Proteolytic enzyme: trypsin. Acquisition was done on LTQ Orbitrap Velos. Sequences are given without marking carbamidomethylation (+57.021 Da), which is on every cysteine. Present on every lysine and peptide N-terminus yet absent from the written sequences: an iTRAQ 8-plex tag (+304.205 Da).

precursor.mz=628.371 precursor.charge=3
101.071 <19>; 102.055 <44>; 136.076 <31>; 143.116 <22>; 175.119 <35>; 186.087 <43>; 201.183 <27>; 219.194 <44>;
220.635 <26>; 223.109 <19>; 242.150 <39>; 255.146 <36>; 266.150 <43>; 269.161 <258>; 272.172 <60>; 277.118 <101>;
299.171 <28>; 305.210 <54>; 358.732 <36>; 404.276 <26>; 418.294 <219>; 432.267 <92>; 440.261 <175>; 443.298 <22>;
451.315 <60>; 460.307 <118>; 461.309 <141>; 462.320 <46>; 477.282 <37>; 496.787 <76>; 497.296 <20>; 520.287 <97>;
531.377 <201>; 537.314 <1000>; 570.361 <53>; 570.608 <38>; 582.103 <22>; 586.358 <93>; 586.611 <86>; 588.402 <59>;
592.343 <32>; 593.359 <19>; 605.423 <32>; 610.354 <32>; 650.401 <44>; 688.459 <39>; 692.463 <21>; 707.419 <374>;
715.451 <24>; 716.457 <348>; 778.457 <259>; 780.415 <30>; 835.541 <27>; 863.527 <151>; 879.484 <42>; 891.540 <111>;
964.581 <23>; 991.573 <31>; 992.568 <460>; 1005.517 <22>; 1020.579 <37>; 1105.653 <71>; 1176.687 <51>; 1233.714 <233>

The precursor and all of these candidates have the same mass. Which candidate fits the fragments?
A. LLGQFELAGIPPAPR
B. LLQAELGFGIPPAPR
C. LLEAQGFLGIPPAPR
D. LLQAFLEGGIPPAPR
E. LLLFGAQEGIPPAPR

Answer: A
The b and y ion matches total 20 for A, 12 for B, 12 for C, 12 for D and 12 for E.

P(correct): 99%
Assigned peaks:
101.071 imm(Q)
102.055 imm(E)
175.119 y1
186.087 internal-GQ
220.635 y4++
242.150 internal-LAG
255.146 y2-NH3
266.150 internal-PPA
269.161 y5++
272.172 y2
277.118 internal-FE
299.171 internal-LGQ
305.210 tag ion
418.294 b1
440.261 y4
520.287 y5-NH3
531.377 b2
537.314 y5
588.402 b3
650.401 y6
707.419 y7
716.457 b4
778.457 y8
863.527 b5
891.540 y9
964.581 a6
992.568 b6
1020.579 y10
1105.653 b7
1176.687 b8
1233.714 b9